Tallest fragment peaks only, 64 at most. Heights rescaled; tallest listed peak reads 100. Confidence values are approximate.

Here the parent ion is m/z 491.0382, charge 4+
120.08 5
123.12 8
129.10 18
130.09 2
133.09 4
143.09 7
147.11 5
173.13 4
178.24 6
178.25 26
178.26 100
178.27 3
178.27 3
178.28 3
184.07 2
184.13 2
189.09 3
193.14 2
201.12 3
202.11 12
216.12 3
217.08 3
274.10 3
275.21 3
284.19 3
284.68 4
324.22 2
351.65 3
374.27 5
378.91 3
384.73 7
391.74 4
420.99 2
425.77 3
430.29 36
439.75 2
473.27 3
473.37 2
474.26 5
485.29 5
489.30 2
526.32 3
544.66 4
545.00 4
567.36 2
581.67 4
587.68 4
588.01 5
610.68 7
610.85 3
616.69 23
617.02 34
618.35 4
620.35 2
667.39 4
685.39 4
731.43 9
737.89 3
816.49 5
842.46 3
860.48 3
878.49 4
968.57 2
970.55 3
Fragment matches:
ion	m/z
y1	147.11
y2	275.21
y3	374.27
y4	489.30
y5	618.35
y6	731.43
y7	878.49
y7²⁺	439.75
y10²⁺	610.85
y11²⁺	667.39
y14²⁺	816.49
y14³⁺	544.66
y15³⁺	587.68
y16³⁺	616.69
b2	201.12
y1-H2O	129.10
y1-NH3	130.09
y7-H2O	860.48
a2	173.13
internal SEG	274.10
imm. F	120.08
y14³⁺ M+1	545.00
y15³⁺ M+1	588.01
y16³⁺ M+1	617.02
Ranking:
1. LSEGLKLVDKFLEDVKK	99%
Modifications: none
Explained intensity: 35%
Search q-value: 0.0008
Protein: Alpha-1-antitrypsin (SERPINA1, P01009)
Residues: 144-160
Measured neutral mass: 1960.124 Da
Order not shown by the fragments: G4-K6, V8-K10

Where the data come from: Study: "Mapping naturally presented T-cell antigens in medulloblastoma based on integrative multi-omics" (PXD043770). The specimen is from Homo sapiens. Sample conditions: material: brain tumor tissue; clinical group: medulloblastoma; extract: HLA class II immunoprecipitation (Tü39 and L243). Enzyme field: none; sample not digested. The instrument was Orbitrap Fusion Lumos, and the fragmentation method was HCD.